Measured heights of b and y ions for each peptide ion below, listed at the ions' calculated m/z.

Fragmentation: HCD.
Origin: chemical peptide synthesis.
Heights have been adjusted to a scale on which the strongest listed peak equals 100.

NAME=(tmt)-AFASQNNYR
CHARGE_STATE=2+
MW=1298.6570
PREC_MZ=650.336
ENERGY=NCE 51
"Ion m/z","INTENSITY (%)","assignment"
"175.119","78","y1"
"301.207","100","b1"
"338.182","15","y2"
"448.276","99","b2"
"452.225","6","y3"
"519.313","70","b3"
"566.268","5","y4"
"606.345","29","b4"
"694.327","2","y5"
"734.403","9","b5"
"781.359","2","y6"
"848.446","5","b6"
"852.396","4","y7"

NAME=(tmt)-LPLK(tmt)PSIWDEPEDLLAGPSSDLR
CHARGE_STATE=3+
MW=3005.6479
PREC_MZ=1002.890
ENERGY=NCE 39
"Ion m/z","INTENSITY (%)","assignment"
"175.119","18","y1"
"288.203","100","y2"
"343.254","80","b1"
"403.230","2","y3"
"440.307","4","b2"
"455.828","27","b4^2"
"490.262","2","y4"
"504.355","1","b5^2"
"547.871","23","b6^2"
"553.391","8","b3"
"577.294","1","y5"
"604.413","14","b7^2"
"674.347","7","y6"
"697.452","6","b8^2"
"731.368","22","y7"
"754.966","39","b9^2"
"802.405","23","y8"
"819.487","18","b10^2"
"868.013","1","b11^2"
"910.649","11","b4"
"915.489","12","y9"
"932.535","2","b12^2"
"990.048","17","b13^2"
"1028.573","28","y10"
"1046.590","4","b14^2"
"1094.734","2","b6"
"1103.132","1","b15^2"
"1138.651","1","b16^2"
"1143.600","7","y11"
"1207.818","2","b7"
"1227.639","1","y20^2"
"1272.643","3","y12"
"1332.708","6","y22^2"
"1369.696","23","y13"
"1498.738","9","y14"
"1508.924","2","b9"
"1613.765","3","y15"
"1799.845","2","y16"

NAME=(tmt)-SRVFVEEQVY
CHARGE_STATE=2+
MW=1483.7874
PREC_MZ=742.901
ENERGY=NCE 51
"Ion m/z","INTENSITY (%)","assignment"
"182.081","85","y1"
"281.150","10","y2"
"317.202","75","b1"
"409.758","30","b5^2"
"473.303","100","b2"
"474.279","70","b6^2"
"538.801","20","b7^2"
"572.372","30","b3"
"719.440","60","b4"
"818.509","25","b5"
"947.551","50","b6"
"1076.594","15","b7"